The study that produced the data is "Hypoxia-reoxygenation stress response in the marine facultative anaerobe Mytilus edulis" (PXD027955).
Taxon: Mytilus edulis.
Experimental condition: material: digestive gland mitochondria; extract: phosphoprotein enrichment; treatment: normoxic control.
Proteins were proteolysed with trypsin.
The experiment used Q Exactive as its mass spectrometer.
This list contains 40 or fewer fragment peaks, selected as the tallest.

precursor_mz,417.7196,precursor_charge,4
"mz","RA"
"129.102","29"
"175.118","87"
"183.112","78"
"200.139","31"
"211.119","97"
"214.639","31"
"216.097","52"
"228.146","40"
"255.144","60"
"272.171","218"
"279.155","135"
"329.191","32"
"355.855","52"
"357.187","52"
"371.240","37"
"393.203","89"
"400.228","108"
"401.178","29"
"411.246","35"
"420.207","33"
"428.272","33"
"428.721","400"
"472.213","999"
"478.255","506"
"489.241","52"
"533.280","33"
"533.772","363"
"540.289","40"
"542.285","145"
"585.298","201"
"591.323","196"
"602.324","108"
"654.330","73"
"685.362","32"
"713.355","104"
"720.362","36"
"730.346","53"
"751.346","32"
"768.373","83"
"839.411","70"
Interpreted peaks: {"y1+": 175.12, "y2+": 272.17, "y3+": 428.27, "y3++": 214.64, "y6++": 393.20, "y7++": 428.72, "y8++": 478.26, "y9++": 542.29, "b2+": 228.15, "b3+": 357.19, "b4+": 472.21, "b5+": 585.30, "b6+": 713.36, "y2-NH3+": 255.14, "y3-NH3+": 411.25, "y4-NH3+": 540.29, "y5-NH3+": 654.33, "y6-NH3+": 768.37, "y7-NH3+": 839.41, "y7-NH3++": 420.21, "y9-H2O++": 533.28, "y9-NH3++": 533.77, "b2-NH3+": 211.12, "a3+": 329.19, "a6+": 685.36, "internal RED": 401.18}
Likeliest peptide: AREDIQVANNERPR (99%)
Calculated monoisotopic mass: 1666.8499 Da | Precursor mass error: -0.4 ppm | Bond coverage: 10 of 13